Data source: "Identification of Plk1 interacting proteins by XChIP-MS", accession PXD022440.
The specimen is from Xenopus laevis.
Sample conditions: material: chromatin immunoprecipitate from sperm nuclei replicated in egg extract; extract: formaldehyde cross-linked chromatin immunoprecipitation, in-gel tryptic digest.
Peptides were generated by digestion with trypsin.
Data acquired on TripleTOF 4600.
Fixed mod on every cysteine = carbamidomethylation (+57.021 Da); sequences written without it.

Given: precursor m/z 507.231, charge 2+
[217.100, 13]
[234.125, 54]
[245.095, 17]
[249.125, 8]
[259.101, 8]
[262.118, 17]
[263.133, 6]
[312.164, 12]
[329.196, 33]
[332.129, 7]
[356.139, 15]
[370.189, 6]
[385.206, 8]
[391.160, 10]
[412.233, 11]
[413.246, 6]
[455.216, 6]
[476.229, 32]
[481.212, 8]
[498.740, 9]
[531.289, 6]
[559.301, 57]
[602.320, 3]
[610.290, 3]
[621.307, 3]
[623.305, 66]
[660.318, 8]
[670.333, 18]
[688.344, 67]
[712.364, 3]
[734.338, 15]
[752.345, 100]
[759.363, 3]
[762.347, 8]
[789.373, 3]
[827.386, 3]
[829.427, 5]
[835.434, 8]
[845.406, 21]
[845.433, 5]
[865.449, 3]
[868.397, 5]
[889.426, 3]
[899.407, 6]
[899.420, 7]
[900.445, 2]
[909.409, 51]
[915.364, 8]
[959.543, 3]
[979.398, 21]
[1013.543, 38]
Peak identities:
234.125  a2
245.095  b2-17
262.118  b2
312.164  y3-17
329.196  y3
391.160  b3
412.233  y4-64
476.229  y4
559.301  y5-64
623.305  y5
688.344  y6-64
734.338  y6-18
752.345  y6
899.407  y7
Match: NFEFM(ox)GPR
ID confidence: 99%
Modifications: oxidation on M5 | Intensity explained: 59% | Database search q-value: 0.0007 | Residues the ladder does not order: G6-R8